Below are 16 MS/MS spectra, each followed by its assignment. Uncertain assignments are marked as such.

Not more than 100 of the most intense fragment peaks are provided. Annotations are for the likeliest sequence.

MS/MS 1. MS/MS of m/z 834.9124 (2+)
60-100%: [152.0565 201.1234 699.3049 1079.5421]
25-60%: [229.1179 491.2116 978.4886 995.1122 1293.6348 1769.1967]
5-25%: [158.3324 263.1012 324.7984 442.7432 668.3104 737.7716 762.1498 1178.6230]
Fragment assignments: a2 201.1234, b2 229.1179, FD internal 263.1012, b4 491.2116, y9 978.4886, y10 1079.5421, y11 1178.6230, y12 1293.6348
Leading candidate: DIFDVTNMDLTAVSK (confidence 90%)
Precursor error: +1.6 ppm
Bond coverage: 5 of 14
Source protein: ATP-dependent RNA helicase (B0511.6, O61815)
Protein positions: 486-500
Organism: Caenorhabditis elegans
Neutral mass: 1667.810 Da

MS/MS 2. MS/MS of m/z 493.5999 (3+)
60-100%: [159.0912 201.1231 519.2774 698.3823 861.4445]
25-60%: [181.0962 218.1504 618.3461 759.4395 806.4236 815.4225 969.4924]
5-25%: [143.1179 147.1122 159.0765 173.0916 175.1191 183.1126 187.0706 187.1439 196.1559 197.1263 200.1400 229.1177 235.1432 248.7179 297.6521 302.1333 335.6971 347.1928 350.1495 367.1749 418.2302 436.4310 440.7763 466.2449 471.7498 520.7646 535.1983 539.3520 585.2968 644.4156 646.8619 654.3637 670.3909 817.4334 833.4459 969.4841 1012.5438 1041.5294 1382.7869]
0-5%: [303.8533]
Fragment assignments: y1 147.1122, a2 159.0765, TA internal 173.0916, b2 187.0706, y2-H2O 200.1400, y2-NH3 201.1231, y2 218.1504, TAE internal 302.1333, y3 347.1928, y4 418.2302, b8-H2O 2+ 471.7498, y5 519.2774, b5 585.2968, y6 618.3461, y11 2+ 646.8619, a6 670.3909, b6 698.3823, a7 833.4459, b7 861.4445
Leading candidate: DALRELYVTAEAK (confidence 99%)
Precursor error: +0.1 ppm
Bond coverage: 9 of 12
Source protein: TOG domain-containing protein (gcn-1, B3CJ34)
Protein positions: 824-836
Organism: Caenorhabditis elegans
Neutral mass: 1477.778 Da

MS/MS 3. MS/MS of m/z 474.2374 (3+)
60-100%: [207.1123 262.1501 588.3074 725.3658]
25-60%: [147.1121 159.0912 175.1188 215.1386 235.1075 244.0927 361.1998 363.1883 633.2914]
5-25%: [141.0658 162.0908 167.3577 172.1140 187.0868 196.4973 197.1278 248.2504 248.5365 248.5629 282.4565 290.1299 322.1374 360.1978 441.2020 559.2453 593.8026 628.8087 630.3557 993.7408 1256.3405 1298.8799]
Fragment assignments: y1 175.1188, a2 207.1123, b2 235.1075, b3 322.1374, y3 360.1978, y6 2+ 363.1883, y5 588.3074, y10 2+ 593.8026, y11-NH3 2+ 628.8087, y6 725.3658
Leading candidate: FSSFNIHLDNAR (confidence 99%)
Precursor error: +0.6 ppm
Bond coverage: 6 of 11
Source protein: Vang-like protein (vang-1, H2KY90)
Protein positions: 282-293
Organism: Caenorhabditis elegans
Neutral mass: 1419.690 Da

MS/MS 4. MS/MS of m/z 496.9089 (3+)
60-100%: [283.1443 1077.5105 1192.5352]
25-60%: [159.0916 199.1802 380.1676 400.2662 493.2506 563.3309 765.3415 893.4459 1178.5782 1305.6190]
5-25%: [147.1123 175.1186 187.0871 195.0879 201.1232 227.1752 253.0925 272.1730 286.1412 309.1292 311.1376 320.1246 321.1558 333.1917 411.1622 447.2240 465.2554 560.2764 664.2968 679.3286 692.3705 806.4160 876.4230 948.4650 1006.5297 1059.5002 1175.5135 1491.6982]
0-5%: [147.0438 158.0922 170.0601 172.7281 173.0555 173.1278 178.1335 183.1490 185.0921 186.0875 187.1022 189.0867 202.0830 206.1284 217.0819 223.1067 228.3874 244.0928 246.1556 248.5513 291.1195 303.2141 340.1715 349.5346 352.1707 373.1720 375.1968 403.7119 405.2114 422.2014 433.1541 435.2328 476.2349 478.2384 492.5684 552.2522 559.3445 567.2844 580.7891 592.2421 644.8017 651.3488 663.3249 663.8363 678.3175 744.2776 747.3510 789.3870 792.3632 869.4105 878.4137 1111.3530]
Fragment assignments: y1 147.1123, a2 283.1443, GDL internal 286.1412, y2 303.2141, b2 311.1376, FGD internal 320.1246, GDLS internal 373.1720, y3 400.2662, y6 2+ 403.7119, y7 2+ 447.2240, y4 563.3309, y10-H2O 2+ 580.7891, y11 2+ 663.3249, y5 692.3705, y6-NH3 789.3870, y6 806.4160, y7-NH3 876.4230, y7 893.4459, y8 1006.5297, y10 1178.5782
Leading candidate: YFGDLSNEYPRK (confidence 99%)
Precursor error: +0.3 ppm
Bond coverage: 10 of 11
Source protein: Cytochrome b-c1 complex subunit 1, mitochondrial (ucr-1, P98080)
Protein positions: 238-249
Organism: Caenorhabditis elegans
Neutral mass: 1487.705 Da

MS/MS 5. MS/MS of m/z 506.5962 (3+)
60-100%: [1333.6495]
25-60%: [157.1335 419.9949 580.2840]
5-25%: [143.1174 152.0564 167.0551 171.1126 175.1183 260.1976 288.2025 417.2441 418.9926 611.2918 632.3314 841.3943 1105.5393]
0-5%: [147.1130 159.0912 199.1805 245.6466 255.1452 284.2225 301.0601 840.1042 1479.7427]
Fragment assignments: a2 157.1335, y1 175.1183, y2 288.2025, y3 417.2441, y5 632.3314, y9 1105.5393, y11 1333.6495
Leading candidate: ALLDRDAMSQELR (confidence 99%)
Precursor error: -0.0 ppm
Bond coverage: 6 of 12
Source protein: Myosin-11 (nmy-1, Q20641)
Protein positions: 1464-1476
Organism: Caenorhabditis elegans
Neutral mass: 1516.767 Da

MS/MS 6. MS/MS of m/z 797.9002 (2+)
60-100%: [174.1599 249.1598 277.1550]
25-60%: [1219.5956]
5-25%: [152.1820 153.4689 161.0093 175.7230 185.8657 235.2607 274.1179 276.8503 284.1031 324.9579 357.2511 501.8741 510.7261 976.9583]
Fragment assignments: a2 249.1598, b2 277.1550, y3 357.2511, y11 1219.5956
Leading candidate: YLVSNC[Carbamidomethyl]FDAPAPLK (confidence 60%)
Neutral mass: 1593.786 Da

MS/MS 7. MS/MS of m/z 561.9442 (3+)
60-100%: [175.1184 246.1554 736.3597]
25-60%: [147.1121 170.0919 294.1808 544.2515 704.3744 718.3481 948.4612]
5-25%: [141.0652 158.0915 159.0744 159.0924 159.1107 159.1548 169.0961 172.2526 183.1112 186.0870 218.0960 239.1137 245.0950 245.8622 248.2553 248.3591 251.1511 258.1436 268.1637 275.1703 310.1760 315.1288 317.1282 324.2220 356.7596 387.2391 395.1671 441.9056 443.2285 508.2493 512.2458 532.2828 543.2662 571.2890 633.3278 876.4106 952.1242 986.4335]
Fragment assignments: y1 147.1121, y2-NH3 258.1436, y2 275.1703, ANM internal 317.1282, HAAD internal 395.1671, b5-H2O 532.2828, y6 704.3744, b7-H2O 718.3481, b7 736.3597, y8 948.4612
Leading candidate: EVLHAADPM[Oxidation]ANMIQK (confidence 90%)
Precursor error: -0.7 ppm
Bond coverage: 4 of 14
Source protein: BUD13 homolog (bud-13, P30640)
Protein positions: 375-389
Organism: Caenorhabditis elegans
Neutral mass: 1682.811 Da

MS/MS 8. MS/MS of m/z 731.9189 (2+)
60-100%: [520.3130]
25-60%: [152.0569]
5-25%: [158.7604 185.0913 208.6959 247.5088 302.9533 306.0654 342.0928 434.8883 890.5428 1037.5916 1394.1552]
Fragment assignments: PS internal 185.0913, y4 520.3130, y8 890.5428, y9 1037.5916
Leading candidate: GAPSLFASLVPLYK (confidence 60%)
Neutral mass: 1461.823 Da

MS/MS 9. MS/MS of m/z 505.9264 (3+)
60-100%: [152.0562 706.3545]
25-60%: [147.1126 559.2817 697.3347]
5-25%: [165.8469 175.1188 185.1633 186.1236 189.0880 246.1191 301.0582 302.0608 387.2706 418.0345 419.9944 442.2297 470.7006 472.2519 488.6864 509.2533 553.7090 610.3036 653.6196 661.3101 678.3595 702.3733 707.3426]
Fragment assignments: y1 147.1126, ST internal 189.0880, b4 472.2519, y5 509.2533, b5 559.2817, y6 610.3036, a6 678.3595, y7 697.3347, b6 706.3545
Leading candidate: SRLDSFLSTTSSSK (confidence 99%)
Precursor error: -0.2 ppm
Bond coverage: 7 of 13
Source protein: Expressed conserved protein (spsp-1, Q19138)
Protein positions: 48-61
Organism: Caenorhabditis elegans
Neutral mass: 1514.757 Da

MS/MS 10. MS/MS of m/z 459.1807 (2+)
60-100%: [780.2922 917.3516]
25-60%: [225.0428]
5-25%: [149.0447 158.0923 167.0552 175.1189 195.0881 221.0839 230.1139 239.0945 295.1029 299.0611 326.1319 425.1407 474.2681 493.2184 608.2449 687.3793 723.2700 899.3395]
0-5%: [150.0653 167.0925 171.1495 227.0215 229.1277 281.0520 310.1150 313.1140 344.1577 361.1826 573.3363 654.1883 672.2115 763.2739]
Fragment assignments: y1-NH3 158.0923, a2 167.0925, y1 175.1189, b2 195.0881, y2-NH3 229.1277, b3 310.1150, b4 425.1407, y4 493.2184, y5 608.2449, b6-H2O 654.1883, b6 672.2115, y6 723.2700, y7-NH3 763.2739, y7 780.2922, prec 917.3516
Leading candidate: HGDDC[Carbamidomethyl]SAR (confidence 99%)
Precursor error: +1.2 ppm
Bond coverage: 6 of 7
Source protein: Acetyl-CoA carboxylase (pod-2, H2L0M0)
Protein positions: 1781-1788
Organism: Caenorhabditis elegans
Neutral mass: 916.347 Da

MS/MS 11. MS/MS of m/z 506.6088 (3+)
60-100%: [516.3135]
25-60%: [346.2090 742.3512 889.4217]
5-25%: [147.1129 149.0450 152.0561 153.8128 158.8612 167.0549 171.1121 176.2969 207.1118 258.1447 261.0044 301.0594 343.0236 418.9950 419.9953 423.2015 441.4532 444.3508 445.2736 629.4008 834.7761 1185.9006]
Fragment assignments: y1 147.1129, AV internal 171.1121, y2-NH3 258.1447, y3 346.2090, y4 445.2736, y5 516.3135, y6 629.4008, b6 742.3512, b7 889.4217
Leading candidate: FLHTENFIAVAQK (confidence 99%)
Precursor error: +0.5 ppm
Bond coverage: 6 of 12
Source protein: WD repeat-containing protein 46 (wdr-46, Q19873)
Protein positions: 217-229
Organism: Caenorhabditis elegans
Neutral mass: 1516.805 Da

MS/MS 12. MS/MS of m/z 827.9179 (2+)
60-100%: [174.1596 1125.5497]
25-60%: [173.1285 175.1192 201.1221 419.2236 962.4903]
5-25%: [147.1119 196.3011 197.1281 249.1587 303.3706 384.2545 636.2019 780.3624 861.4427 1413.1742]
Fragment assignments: y1 147.1119, a2 173.1285, b2 201.1221, y4 419.2236, y9 861.4427, y10 962.4903, y11 1125.5497
Leading candidate: SLDTLYTGANSLSANK (confidence 90%)
Precursor error: +0.2 ppm
Bond coverage: 6 of 15
Source protein: INTegrator complex Subunit homolog (ints-8, H2KML7)
Protein positions: 931-946
Organism: Caenorhabditis elegans
Neutral mass: 1653.821 Da

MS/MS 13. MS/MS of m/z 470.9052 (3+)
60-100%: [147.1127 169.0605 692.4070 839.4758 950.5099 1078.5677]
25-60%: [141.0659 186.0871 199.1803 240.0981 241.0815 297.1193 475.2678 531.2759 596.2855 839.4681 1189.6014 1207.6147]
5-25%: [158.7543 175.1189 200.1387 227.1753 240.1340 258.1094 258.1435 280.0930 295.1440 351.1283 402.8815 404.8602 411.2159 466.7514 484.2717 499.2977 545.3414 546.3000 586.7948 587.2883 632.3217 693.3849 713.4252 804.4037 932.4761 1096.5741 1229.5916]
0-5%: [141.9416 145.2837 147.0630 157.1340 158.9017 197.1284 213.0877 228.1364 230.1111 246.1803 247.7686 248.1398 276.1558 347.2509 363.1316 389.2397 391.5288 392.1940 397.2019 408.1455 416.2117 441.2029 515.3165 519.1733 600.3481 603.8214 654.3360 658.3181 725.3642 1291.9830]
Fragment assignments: y1 147.1127, b2-H2O 169.0605, GQ internal 186.0871, QE-CO internal 230.1111, QE-H2O internal 240.0981, QE internal 258.1094, y2-H2O 258.1435, y2 276.1558, FF internal 295.1440, b3-H2O 297.1193, y3 389.2397, y7-H2O 2+ 475.2678, y7 2+ 484.2717, y4 545.3414, FRIE internal 546.3000, y9-H2O 2+ 603.8214, y10-H2O 2+ 632.3217, y5 692.4070, y6 839.4758, y7-NH3 950.5099, y8-H2O 1078.5677, y8 1096.5741, y9-NH3 1207.6147
Leading candidate: EGQEQFFRIEK (confidence 99%)
Precursor error: -0.1 ppm
Bond coverage: 8 of 10
Source protein: Trifunctional enzyme subunit alpha, mitochondrial (ech-1.2, Q9GYT0)
Protein positions: 140-150
Organism: Caenorhabditis elegans
Neutral mass: 1409.694 Da

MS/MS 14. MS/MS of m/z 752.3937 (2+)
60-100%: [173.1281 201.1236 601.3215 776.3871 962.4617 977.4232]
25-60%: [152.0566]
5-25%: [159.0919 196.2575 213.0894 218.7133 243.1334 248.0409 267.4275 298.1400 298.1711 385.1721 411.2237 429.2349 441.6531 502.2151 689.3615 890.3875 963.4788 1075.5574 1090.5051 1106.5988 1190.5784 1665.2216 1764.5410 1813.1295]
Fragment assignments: Imm-W 159.0919, a2 173.1281, b2 201.1236, b4-H2O 411.2237, b4 429.2349, y6 689.3615, y7 776.3871, y8 962.4617, y9 1075.5574, y10 1190.5784
Leading candidate: SILDLWSLNDTAR (confidence 99%)
Precursor error: -0.0 ppm
Bond coverage: 6 of 12
Source protein: F-box domain-containing protein (CELE_Y32B12B.2, Q9XX35)
Protein positions: 22-34
Organism: Caenorhabditis elegans
Neutral mass: 1502.773 Da

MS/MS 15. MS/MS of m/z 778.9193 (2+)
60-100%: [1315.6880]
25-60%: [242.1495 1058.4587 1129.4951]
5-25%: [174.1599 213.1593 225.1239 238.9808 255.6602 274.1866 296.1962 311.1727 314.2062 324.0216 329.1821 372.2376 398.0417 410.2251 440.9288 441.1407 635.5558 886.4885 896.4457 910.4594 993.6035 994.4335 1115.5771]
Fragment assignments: b2-NH3 225.1239, b2 242.1495, LSL-H2O internal 296.1962, b3-H2O 311.1727, LSL internal 314.2062, b3 329.1821, y9 1115.5771, y11 1315.6880
Leading candidate: IQSLSLSKNYFEK (confidence 90%)
Precursor error: -0.4 ppm
Bond coverage: 3 of 12
Source protein: Immunoglobulin domain and leucine-rich repeat-containing protein 2 (iglr-2, P34595)
Protein positions: 148-160
Organism: Caenorhabditis elegans
Neutral mass: 1555.824 Da

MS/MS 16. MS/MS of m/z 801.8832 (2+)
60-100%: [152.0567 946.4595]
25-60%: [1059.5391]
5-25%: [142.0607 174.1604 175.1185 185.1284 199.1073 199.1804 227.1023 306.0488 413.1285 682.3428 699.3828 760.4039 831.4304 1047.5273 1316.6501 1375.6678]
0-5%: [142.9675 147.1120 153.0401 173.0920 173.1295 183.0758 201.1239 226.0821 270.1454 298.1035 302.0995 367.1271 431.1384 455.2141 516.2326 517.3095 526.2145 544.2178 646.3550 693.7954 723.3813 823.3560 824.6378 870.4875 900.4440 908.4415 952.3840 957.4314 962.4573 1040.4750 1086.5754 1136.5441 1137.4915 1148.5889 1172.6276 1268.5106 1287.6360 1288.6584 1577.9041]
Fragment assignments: a2 173.0920, y1 175.1185, b2-H2O 183.0758, b3-H2O 298.1035, ADD internal 302.0995, b4-H2O 413.1285, b4 431.1384, a5 516.2326, y4 517.3095, b5-H2O 526.2145, b5 544.2178, y5 646.3550, y6 760.4039, y7 831.4304, y8 946.4595, b9 957.4314, y9 1059.5391, y10 1172.6276, y11 1287.6360
Leading candidate: EADDLLDANEQLTR (confidence 99%)
Precursor error: -0.9 ppm
Bond coverage: 9 of 13
Source protein: Myosin-11 (nmy-1, Q20641)
Protein positions: 1900-1913
Organism: Caenorhabditis elegans
Neutral mass: 1601.752 Da

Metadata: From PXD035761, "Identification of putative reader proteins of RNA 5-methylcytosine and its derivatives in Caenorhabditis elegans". The biological source of the sample is Caenorhabditis elegans. Peptides were generated by digestion with trypsin. Acquisition instrument: Q Exactive. Multiply charged fragments may be listed at their singly charged m/z, since the data were charge-deconvoluted.